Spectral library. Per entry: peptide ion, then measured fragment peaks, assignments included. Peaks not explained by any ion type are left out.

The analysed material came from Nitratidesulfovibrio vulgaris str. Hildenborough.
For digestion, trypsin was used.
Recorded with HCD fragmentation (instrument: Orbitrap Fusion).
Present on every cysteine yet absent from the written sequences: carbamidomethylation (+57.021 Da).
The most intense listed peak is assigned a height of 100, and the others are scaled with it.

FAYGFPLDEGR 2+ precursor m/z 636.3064
120.081 <51> = immonium F
136.076 <37> = immonium Y
175.119 <5> = y1
191.119 <15> = a2
219.114 <14> = b2
221.093 <4> = int. YG
232.141 <6> = y2
343.678 <12> = y6(2+)
361.184 <15> = y3
368.163 <4> = int. YGF
439.199 <5> = b4
589.298 <5> = y5
669.318 <3> = y6-NH3
686.349 <100> = y6
833.418 <12> = y7
890.438 <39> = y8
1053.506 <35> = y9
1124.545 <5> = y10
P(correct): 0.99

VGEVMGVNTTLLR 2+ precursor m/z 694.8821
102.055 <4> = immonium E
129.102 <3> = a2
157.098 <19> = b2
175.119 <8> = y1
187.072 <10> = int. GE
201.124 <4> = int. EV-CO
229.119 <4> = int. EV
258.145 <7> = a3
286.141 <69> = b3
357.215 <11> = a4
385.209 <14> = b4
401.288 <4> = y3
417.182 <8> = int. GEVM
573.271 <3> = b6
603.386 <7> = y5
717.429 <31> = y6
816.498 <17> = y7
856.494 <4> = y8-NH3
873.518 <100> = y8
987.535 <3> = y9-NH3
1004.560 <97> = y9
1103.630 <21> = y10
1289.698 <10> = y12
P(correct): 0.99

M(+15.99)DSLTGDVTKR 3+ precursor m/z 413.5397
175.120 <95> = y1
252.170 <12> = y4(2+)
263.070 <11> = b2
274.104 <11> = int. TGD
303.215 <27> = y2
338.194 <22> = y6(2+)
388.718 <35> = y7(2+)
404.263 <100> = y3
503.332 <47> = y4
618.361 <24> = y5
675.381 <72> = y6
776.428 <66> = y7
P(correct): 0.99

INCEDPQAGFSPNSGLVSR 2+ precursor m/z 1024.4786
175.120 <5> = y1
226.120 <22> = int. PQ
228.135 <17> = b2
262.152 <29> = y2
275.083 <6> = int. NC
297.157 <13> = int. PQA
361.221 <16> = y3
388.166 <24> = b3
405.109 <41> = int. CED
517.210 <5> = b4
519.153 <21> = int. NCED
531.328 <7> = y5
618.359 <15> = y6
632.236 <30> = b5
700.357 <7> = y14-NH3(2+)
708.871 <31> = y14(2+)
829.456 <80> = y8
857.347 <5> = b7
916.488 <68> = y9
928.387 <17> = b8
1063.555 <22> = y10
1120.579 <100> = y11
1132.470 <6> = b10
1191.614 <45> = y12
1319.671 <7> = y13
1416.729 <89> = y14
1531.748 <19> = y15
P(correct): 0.99